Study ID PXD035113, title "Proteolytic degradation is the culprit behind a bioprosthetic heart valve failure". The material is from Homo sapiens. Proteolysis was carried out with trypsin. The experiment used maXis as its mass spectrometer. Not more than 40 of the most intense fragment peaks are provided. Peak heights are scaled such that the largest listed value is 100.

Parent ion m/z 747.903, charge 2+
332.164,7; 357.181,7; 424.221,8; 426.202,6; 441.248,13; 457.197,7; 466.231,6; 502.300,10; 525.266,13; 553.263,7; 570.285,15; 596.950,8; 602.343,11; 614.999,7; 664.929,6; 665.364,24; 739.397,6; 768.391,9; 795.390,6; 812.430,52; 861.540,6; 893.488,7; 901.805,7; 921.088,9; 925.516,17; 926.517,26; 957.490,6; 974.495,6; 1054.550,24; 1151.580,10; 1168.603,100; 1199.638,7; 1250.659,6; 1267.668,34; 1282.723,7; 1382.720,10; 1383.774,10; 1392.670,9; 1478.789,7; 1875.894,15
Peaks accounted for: 502.30 -> y4 | 665.36 -> y5 | 812.43 -> y6 | 925.52 -> y7 | 1054.55 -> y8 | 1168.60 -> y9 | 1267.67 -> y10 | 441.25 -> b4 | 570.29 -> b5 | 1151.58 -> y9-NH3 | 1250.66 -> y10-NH3 | 424.22 -> b4-NH3 | 553.26 -> b5-NH3 | 739.40 -> precursor-NH3(2+)
Match: INVNEIFYDLVR (almost certain)
Stretches of unproven order: I1-N2, D9-R12